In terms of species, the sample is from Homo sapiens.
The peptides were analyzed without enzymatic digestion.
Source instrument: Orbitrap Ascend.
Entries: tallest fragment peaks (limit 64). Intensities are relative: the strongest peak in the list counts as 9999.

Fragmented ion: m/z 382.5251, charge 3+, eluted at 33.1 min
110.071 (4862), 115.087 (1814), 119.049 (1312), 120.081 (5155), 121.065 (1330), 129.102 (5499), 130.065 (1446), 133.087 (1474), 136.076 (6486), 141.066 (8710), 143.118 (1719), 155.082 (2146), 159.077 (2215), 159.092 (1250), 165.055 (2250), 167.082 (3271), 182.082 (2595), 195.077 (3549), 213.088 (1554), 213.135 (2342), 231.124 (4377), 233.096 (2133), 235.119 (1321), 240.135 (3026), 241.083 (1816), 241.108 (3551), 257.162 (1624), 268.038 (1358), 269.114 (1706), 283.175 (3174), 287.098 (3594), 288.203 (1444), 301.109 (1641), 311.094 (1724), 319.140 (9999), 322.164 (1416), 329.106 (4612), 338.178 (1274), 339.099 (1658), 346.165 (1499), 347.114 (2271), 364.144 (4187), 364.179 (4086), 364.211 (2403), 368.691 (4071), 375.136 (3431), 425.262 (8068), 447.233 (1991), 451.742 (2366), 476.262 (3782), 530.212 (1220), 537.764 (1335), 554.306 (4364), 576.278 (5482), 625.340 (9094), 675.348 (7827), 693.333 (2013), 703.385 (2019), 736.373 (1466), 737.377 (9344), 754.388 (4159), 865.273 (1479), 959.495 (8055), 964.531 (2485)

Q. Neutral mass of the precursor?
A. The value is 1144.553 Da, the product of (m/z − 1.00728) and 3.

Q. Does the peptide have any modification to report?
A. The answer is no.

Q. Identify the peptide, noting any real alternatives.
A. ADGGGLVEKHY
How sure: secure

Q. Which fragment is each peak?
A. 182.082 -> y1 | 319.140 -> y2 | 447.233 -> y3 | 576.278 -> y4 | 675.348 -> y5 | 338.178 -> y5++ | 451.742 -> y8++ | 959.495 -> y9 | 537.764 -> y10++ | 301.109 -> b4 | 159.077 -> a2 | 287.098 -> int. DGGG | 110.071 -> immonium H | 136.076 -> immonium Y
Probably co-isolated: EEMEAEHRL, 3+, precursor 381.84. Ions: 288.203 -> y2 | 425.262 -> y3 | 554.306 -> y4 | 625.340 -> y5 | 754.388 -> y6